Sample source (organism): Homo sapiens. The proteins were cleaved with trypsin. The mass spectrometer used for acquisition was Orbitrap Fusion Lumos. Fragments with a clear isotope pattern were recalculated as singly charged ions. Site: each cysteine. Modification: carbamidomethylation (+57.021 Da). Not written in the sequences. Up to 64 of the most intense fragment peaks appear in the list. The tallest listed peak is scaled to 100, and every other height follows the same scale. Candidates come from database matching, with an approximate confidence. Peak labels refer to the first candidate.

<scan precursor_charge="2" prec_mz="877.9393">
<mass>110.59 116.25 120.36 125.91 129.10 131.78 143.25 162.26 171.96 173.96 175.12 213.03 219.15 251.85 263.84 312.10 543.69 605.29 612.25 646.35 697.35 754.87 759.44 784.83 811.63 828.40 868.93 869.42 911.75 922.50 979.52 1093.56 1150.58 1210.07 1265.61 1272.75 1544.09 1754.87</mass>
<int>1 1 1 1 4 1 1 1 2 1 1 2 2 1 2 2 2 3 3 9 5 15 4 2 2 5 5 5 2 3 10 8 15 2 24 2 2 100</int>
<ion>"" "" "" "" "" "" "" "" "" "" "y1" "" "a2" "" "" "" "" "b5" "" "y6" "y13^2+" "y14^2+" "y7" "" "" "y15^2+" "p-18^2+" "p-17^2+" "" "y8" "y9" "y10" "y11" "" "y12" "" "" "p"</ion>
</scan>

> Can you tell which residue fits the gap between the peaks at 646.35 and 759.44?
For a gap of 113.09, the match is leucine or isoleucine (L/I), with residue mass 113.08.

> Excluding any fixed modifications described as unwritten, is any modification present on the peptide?
No modifications to list.

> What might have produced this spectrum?
VFDKDGNGYISAAELR 99%

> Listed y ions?
y1, y6, y7, y8, y9, y10, y11, y12, y13, y14 and y15.

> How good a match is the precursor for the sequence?
The calculated value is m/z 877.9390, and the resulting error is +0.3 ppm.

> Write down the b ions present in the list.
b5.

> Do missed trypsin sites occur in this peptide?
1, C-terminal to K4.